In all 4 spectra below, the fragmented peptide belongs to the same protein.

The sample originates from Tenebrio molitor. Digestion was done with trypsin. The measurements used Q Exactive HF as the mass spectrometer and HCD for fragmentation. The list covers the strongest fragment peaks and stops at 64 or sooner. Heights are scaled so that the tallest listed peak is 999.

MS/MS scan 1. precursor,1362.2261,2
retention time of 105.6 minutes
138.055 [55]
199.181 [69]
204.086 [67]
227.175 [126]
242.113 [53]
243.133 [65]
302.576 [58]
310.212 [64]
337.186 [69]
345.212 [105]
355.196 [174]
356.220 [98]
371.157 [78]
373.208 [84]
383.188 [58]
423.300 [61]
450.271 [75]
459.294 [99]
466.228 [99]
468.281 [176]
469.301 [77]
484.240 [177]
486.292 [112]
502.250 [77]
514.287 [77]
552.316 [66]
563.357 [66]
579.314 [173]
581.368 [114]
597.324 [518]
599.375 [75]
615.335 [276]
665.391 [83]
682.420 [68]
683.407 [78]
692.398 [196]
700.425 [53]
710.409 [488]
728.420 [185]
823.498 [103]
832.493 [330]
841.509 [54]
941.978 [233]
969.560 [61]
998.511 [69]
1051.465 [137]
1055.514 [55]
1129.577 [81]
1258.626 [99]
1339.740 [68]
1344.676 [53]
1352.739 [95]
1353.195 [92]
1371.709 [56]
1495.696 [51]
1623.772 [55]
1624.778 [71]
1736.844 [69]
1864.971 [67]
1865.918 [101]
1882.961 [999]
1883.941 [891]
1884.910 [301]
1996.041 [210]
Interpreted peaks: y4 459.294, y7 832.493, y8 969.560, y9 1129.577, y10 1258.626, y11 1371.709, y16 1882.961, y16^2 941.978, y17 1996.041, y17^2 998.511, b2 227.175, b3 356.220, b5 514.287, b6 615.335, b7 728.420, b8 841.509, b13 1352.739, y16-17 1865.918, b6-18 597.324, b7-18 710.409, b8-18 823.498, a2 199.181, a5 486.292, a7 700.425, internal LE 243.133, internal SATI 373.208
Candidate sequences:
* LLESATIIPATNQIEC[+57.0215]HPYLAQLK: 99%

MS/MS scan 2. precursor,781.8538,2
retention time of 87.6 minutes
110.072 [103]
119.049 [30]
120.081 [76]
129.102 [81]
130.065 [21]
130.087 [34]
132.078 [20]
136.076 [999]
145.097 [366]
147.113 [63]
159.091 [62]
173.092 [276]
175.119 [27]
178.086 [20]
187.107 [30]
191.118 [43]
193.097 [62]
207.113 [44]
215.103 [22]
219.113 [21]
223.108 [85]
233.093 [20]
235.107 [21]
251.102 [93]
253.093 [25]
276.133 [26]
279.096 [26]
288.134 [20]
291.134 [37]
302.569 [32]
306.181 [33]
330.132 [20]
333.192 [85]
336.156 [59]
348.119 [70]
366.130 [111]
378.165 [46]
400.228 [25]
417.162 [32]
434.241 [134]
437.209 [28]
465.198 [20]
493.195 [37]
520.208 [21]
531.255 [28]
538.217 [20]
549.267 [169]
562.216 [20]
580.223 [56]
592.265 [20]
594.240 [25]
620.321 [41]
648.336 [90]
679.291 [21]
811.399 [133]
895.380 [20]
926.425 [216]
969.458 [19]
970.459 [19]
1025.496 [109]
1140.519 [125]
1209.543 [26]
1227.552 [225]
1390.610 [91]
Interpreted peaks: y1 147.113, y2 333.192, y3 434.241, y4 549.267, y5 648.336, y6 811.399, y7 926.425, y8 1025.496, y9 1140.519, y10 1227.552, y11 1390.610, b2 173.092, b3 336.156, b5 538.217, y1-18 129.102, y1-17 130.087, y4-18 531.255, y10-18 1209.543, b5-18 520.208, a2 145.097, internal DV-28 187.107, internal AY-28 207.113, internal DV 215.103, internal YS-28 223.108, internal YS-18 233.093, internal AY 235.107, internal YS 251.102, internal DY 279.096, internal TW 288.134, internal DVD 330.132, internal YSD-18 348.119, internal YSD 366.130, internal VDY 378.165, internal SDVD 417.162, internal YSDV 465.198, internal DVDY 493.195, Imm-Y 136.076, Imm-W 159.091
Candidate sequences:
* TAYSDVDYVDTWK: 99%

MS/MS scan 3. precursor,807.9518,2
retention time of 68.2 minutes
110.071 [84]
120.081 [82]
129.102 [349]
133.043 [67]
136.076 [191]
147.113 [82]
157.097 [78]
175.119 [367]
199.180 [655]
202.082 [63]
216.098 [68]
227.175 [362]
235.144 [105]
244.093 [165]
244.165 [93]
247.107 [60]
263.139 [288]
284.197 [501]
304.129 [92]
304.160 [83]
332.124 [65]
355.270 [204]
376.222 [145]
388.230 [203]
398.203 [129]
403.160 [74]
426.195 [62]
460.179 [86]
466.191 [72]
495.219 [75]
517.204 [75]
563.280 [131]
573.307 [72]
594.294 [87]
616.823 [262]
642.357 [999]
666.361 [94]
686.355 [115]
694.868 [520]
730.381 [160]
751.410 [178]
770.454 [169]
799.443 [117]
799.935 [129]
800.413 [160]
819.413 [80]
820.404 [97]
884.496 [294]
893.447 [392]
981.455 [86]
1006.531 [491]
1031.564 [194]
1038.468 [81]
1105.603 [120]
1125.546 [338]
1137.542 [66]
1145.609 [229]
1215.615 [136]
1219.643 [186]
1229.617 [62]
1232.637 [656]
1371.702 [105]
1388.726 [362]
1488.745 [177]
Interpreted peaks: y1 175.119, y2 304.160, y5 642.357, y6 770.454, y7 884.496, y8 1031.564, y9 1145.609, y9^2 573.307, y10 1232.637, y10^2 616.823, y11^2 666.361, y12 1388.726, y12^2 694.868, y13^2 751.410, b2 227.175, b3 284.197, y10-17 1215.615, y12-17 1371.702, y12-17^2 686.355, a2 199.180, precursor-17^2 799.443, internal GV-28 129.102, internal GV 157.097, internal SN 202.082, Imm-F 120.081
Candidate sequences:
* LIGVSNFNKPQIER: 99%
Probably co-isolated: KGPDNVIYNLDNVR/2 at m/z 808.92, with y3 388.230, b4 398.203, y6 730.381, y7 893.447, y8 1006.531, y9 1105.603, y10 1219.643, b11 1229.617, y13 1488.745

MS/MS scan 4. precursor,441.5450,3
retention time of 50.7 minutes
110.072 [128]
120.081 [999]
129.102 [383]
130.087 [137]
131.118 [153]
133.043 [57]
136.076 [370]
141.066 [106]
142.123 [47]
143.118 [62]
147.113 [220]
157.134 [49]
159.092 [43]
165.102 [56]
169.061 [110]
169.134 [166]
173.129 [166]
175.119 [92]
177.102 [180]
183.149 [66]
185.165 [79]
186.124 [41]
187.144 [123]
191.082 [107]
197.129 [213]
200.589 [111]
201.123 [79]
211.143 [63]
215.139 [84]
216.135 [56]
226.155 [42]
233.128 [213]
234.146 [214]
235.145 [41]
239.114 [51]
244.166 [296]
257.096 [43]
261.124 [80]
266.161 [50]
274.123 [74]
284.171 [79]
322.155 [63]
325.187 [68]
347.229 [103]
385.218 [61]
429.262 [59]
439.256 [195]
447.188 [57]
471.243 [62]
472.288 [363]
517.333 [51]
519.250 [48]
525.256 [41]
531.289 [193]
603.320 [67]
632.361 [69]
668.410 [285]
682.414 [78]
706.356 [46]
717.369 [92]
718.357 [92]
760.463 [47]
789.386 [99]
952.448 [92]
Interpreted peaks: y1 147.113, y2 284.171, y3 385.218, y5 603.320, y6 718.357, y7 789.386, y8 952.448, y9^2 525.256, b2 274.123, y1-18 129.102, y1-17 130.087, y2-18 266.161, internal PYAD 447.188, Imm-H 110.072, Imm-F 120.081, Imm-C(cam) 133.043, Imm-Y 136.076
Candidate sequences:
* IC[+57.0215]PYADAFTHK: 99%

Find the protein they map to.
NADP-dependent oxidoreductase domain-containing protein (GEV33_014433, A0A8J6L751).

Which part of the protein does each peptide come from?
TAYSDVDYVDTWK (133-145), ICPYADAFTHK (298-308), LIGVSNFNKPQIER (455-468), LLESATIIPATNQIECHPYLAQLK (469-492).

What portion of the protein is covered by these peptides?
Sequence coverage: 62/1175 residues, 5%.